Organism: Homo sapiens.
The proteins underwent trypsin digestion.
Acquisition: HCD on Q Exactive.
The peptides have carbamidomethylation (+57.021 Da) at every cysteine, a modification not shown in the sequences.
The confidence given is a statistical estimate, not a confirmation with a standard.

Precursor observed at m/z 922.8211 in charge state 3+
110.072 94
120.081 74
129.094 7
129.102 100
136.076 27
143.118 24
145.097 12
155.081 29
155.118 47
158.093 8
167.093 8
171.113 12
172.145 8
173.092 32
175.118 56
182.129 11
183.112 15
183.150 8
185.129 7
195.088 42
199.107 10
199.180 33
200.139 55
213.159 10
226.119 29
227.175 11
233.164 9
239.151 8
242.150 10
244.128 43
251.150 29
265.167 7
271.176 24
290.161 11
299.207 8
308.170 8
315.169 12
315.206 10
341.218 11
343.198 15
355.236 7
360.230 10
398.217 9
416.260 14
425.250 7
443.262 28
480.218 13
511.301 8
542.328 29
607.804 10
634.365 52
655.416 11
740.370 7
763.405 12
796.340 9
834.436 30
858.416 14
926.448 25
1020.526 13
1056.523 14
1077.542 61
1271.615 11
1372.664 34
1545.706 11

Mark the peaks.
y1 = 175.118, y4 = 416.260, y6 = 634.365, y7 = 763.405, y8 = 834.436, y9 = 1020.526, y10 = 1077.542, y11++ = 607.804, y12 = 1271.615, y13 = 1372.664, y18++ = 926.448, y20++ = 1056.523, b2 = 200.139, b5 = 443.262, b6 = 542.328, b7 = 655.416, y1-NH3 = 158.093, y2-NH3 = 271.176, b2-H2O = 182.129, b2-NH3 = 183.112, b5-H2O = 425.250, a2 = 172.145, internal AV-CO = 143.118, internal AT-CO = 145.097, internal AT-H2O = 155.081, internal HG-CO = 167.093, internal AV = 171.113, internal AT = 173.092, internal HG = 195.088, internal VI = 213.159, internal ATA-H2O = 226.119, internal AAV = 242.150, internal ATA = 244.128, internal LH = 251.150, internal LHG = 308.170, internal TAAV = 343.198, internal VIF = 360.230, internal FLH = 398.217, internal IFLH = 511.301, immonium H = 110.072, immonium F = 120.081

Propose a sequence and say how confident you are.
KATAAVIFLHGLGDTGHGWAEAFAGIR - 0.99

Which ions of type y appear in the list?
y1, y4, y6, y7, y8, y9, y10, y11, y12, y13, y18 and y20.